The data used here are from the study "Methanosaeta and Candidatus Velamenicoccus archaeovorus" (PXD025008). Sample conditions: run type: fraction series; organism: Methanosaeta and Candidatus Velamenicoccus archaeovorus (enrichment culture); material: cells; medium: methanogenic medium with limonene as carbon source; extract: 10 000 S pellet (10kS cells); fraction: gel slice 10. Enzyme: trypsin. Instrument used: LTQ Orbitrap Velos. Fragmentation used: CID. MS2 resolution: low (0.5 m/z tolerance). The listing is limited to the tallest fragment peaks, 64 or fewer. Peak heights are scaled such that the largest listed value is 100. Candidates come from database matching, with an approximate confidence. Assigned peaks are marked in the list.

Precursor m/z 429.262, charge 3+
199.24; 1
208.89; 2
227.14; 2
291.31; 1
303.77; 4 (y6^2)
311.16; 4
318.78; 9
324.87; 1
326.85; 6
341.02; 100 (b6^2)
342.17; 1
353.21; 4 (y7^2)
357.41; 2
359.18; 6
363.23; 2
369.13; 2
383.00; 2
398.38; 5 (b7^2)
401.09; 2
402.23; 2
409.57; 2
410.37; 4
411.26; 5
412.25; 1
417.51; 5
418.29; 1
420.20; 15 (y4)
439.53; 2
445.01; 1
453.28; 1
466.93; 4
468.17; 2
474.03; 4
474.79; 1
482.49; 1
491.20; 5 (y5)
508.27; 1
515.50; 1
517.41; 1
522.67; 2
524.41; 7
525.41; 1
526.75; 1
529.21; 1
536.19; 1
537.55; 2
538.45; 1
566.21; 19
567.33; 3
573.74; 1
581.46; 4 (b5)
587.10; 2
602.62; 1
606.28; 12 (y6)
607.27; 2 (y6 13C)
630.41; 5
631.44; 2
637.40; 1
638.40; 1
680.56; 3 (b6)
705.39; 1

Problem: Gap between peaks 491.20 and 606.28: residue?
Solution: Measured gap 115.08 versus residue mass 115.03: a match to aspartate (D).

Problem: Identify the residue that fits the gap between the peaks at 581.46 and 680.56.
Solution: Peak-to-peak difference 99.10; matches valine (V), residue mass 99.07.

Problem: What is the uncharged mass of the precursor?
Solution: (m/z − 1.00728) × 3 = 1284.764 Da.

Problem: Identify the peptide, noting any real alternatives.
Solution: IKLLLVDAGESK (confidence 99%)

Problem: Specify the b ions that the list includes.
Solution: b5, b6 and b7.

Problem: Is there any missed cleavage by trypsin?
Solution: Yes: after K2 (1 in all).

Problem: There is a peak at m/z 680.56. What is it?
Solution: That peak, m/z 680.56, is b6: the first 6 residues (IKLLLV), charge 1+.